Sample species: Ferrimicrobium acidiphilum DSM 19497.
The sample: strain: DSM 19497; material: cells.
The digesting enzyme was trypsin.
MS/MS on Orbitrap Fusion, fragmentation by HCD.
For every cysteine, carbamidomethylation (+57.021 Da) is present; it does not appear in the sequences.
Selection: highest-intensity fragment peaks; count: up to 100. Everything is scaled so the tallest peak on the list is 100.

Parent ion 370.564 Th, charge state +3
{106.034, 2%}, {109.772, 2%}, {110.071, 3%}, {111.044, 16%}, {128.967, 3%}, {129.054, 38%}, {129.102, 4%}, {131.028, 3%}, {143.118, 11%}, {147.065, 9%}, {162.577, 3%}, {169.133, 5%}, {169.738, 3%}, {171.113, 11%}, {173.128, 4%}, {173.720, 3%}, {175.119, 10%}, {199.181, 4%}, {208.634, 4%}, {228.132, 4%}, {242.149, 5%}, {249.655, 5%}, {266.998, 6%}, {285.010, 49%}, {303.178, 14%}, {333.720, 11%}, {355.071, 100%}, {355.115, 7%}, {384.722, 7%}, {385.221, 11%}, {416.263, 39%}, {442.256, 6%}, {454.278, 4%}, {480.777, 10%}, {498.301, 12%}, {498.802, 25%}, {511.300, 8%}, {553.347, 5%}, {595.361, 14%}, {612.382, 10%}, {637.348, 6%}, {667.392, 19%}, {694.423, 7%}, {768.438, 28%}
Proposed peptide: ILRDPVIQR
Match probability: 99%
Elemental formula: C49H88N16O13; Share of listed intensity explained: 29%; Bond coverage: 7 of 8; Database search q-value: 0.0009; Protein: Enterobactin exporter EntS (entS, A0A0D8FYV5); Location: 15-23; Peptide ends: one end was not made by the enzyme
Annotated peaks:
ion	m/z
y1	175.12
a2	199.18
y3²⁺	208.63
b4²⁺	249.66
y2	303.18
int(LRD)	385.22
y3	416.26
y7²⁺	442.26
b4	498.30
y8²⁺	498.80
b5	595.36
y5	612.38
b6	694.42